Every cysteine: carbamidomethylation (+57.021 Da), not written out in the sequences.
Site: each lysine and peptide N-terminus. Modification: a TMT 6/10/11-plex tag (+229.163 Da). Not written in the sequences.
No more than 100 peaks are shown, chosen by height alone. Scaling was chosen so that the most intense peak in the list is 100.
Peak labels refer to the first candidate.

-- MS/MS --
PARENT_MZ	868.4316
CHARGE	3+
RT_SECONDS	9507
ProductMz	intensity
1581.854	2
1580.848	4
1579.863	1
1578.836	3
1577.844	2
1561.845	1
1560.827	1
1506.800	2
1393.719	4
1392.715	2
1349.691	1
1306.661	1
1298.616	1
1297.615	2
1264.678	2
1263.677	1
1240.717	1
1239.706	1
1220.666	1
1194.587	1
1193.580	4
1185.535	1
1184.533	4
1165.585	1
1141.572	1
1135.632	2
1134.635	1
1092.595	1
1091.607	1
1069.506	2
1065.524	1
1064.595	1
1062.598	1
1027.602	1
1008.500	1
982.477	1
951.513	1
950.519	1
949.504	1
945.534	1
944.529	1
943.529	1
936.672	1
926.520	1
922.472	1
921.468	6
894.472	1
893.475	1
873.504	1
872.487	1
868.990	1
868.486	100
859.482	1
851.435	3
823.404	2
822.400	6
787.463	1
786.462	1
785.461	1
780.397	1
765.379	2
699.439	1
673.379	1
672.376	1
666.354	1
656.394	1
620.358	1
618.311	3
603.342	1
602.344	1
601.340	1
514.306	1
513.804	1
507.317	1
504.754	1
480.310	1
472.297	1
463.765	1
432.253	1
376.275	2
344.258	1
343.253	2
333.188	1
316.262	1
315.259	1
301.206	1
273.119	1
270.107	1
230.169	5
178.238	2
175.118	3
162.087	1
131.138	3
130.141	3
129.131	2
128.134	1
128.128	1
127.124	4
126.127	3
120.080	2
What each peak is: 175.118 = y1 | 333.188 = y3 | 432.253 = y4 | 666.354 = y6 | 780.397 = y7 | 851.435 = y8 | 982.477 = y9 | 1069.506 = y10 | 1184.533 = y11 | 1297.615 = y12 | 343.253 = b1 | 618.311 = b3 | 765.379 = b4 | 822.400 = b5 | 921.468 = b6 | 1008.500 = b7 | 1065.524 = b8 | 1193.580 = b9 | 1306.661 = b10 | 315.259 = a1 | 893.475 = a6 | 1165.585 = a9 | 273.119 = int(SGQ) | 120.080 = imm(F) | 230.169 = cleaved tag | 126.127 = reporter | 127.124 = reporter | 128.128 = reporter | 128.134 = reporter | 129.131 = reporter | 130.141 = reporter | 131.138 = reporter | 344.258 = b1 13C | 823.404 = b5 13C | 894.472 = a6 13C | 922.472 = b6 13C | 1185.535 = y11 13C | 1194.587 = b9 13C | 1298.616 = y12 13C
Peptide: LCDFGVSGQLIDSMANSFVGTR [99%]
Modified residues: only the fixed ones
Formula: C109[13C]4H180N29[15N]O36S2
Monoisotopic mass: 2602.2722 Da
Mass error: +0.3 ppm
Intensity explained: 32%
Bonds covered: 18 of 21
Observed mass: 2602.273 Da
Order not shown by the fragments: C2-D3, S17-F18, G20-T21

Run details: Taxon: Felis catus. Sample details: material: kidney medulla. Proteolysis: trypsin. Instrument | Orbitrap Fusion Lumos.